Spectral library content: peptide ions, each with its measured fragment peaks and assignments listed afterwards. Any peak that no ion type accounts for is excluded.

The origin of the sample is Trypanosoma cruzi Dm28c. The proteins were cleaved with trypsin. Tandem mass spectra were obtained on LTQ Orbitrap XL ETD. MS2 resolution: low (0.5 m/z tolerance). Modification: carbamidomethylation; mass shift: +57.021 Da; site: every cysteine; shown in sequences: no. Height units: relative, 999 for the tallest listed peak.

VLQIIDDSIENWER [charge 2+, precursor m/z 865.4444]
1163.43: 999 (y9)
Confidence in the match: 99%

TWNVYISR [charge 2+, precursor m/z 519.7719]
751.38: 999 (y6)
538.31: 622 (y4)
288.10: 451 (b2)
752.37: 349 (y6 13C)
637.34: 246 (y5)
260.17: 217 (a2)
664.50: 212 (b5)
402.07: 191 (b3)
539.27: 132 (y4 13C)
375.28: 128 (y3)
473.23: 114 (a4)
638.35: 72 (y5 13C)
484.20: 54 (b4-NH3)
262.16: 53 (y2)
483.27: 49 (b4-H2O)
665.33: 43 (b5 13C)
734.41: 41 (y6-NH3)
403.15: 39 (b3 13C)
777.35: 38 (b6)
469.27: 30 (y7++)
647.25: 24 (b5-NH3)
646.35: 23 (b5-H2O)
735.37: 22 (y6-NH3 13C)
485.17: 22 (b4-NH3 13C)
Confidence in the match: 99%

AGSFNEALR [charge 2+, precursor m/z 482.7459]
409.85: 999 (y7-H2O++)
602.33: 568 (y5)
488.30: 281 (y4)
359.26: 269 (y3)
418.86: 265 (y7++)
749.37: 185 (y6)
603.34: 152 (y5 13C)
447.36: 121 (y8++)
288.11: 110 (y2)
438.33: 106 (y8-H2O++)
175.05: 80 (y1)
345.13: 70 (b4-H2O)
750.39: 67 (y6 13C)
589.29: 61 (b6-NH3)
489.30: 59 (y4 13C)
660.24: 58 (b7-NH3)
836.43: 47 (y7)
360.23: 39 (y3 13C)
790.37: 35 (b8)
335.20: 33 (a4)
216.07: 32 (b3)
772.43: 31 (b8-H2O)
588.19: 31 (b6-H2O)
606.34: 30 (b6)
659.18: 28 (b7-H2O)
363.22: 25 (b4)
Confidence in the match: 99%

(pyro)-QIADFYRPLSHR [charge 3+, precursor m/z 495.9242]
538.46: 999 (y8++)
464.92: 808 (y7++)
596.01: 652 (y9++)
631.53: 343 (y10++)
383.36: 334 (y6++)
411.21: 237 (b4)
609.38: 191 (y5)
421.43: 187 (y10+++)
305.34: 97 (y5++)
622.54: 96 (y10-H2O++)
558.25: 77 (b5)
296.18: 70 (b3)
197.12: 67 (a2)
399.30: 65 (y3)
610.42: 54 (y5 13C)
412.25: 53 (b4 13C)
559.41: 38 (b5 13C)
877.45: 35 (b7)
225.10: 26 (b2)
439.29: 25 (b7++)
512.43: 22 (y4)
Confidence in the match: 99%

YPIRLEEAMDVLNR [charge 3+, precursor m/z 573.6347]
616.32: 999 (y5)
609.89: 689 (b10++)
730.06: 487 (y12++)
778.60: 481 (y13++)
402.23: 470 (y3)
747.32: 364 (y6)
501.30: 362 (y4)
486.73: 331 (b8++)
972.48: 261 (b8)
519.47: 255 (y13+++)
617.34: 237 (y5 13C)
451.38: 172 (b7++)
673.58: 141 (y11++)
716.12: 124 (b12++)
659.47: 124 (b11++)
973.50: 118 (b8 13C)
748.40: 114 (y6 13C)
901.46: 111 (b7)
289.15: 99 (y2)
403.30: 90 (y3 13C)
502.28: 84 (y4 13C)
772.45: 82 (b6)
818.39: 82 (y7)
1218.59: 81 (b10)
272.16: 59 (y2-NH3)
902.49: 53 (b7 13C)
773.51: 52 (b6 13C)
Confidence in the match: 99%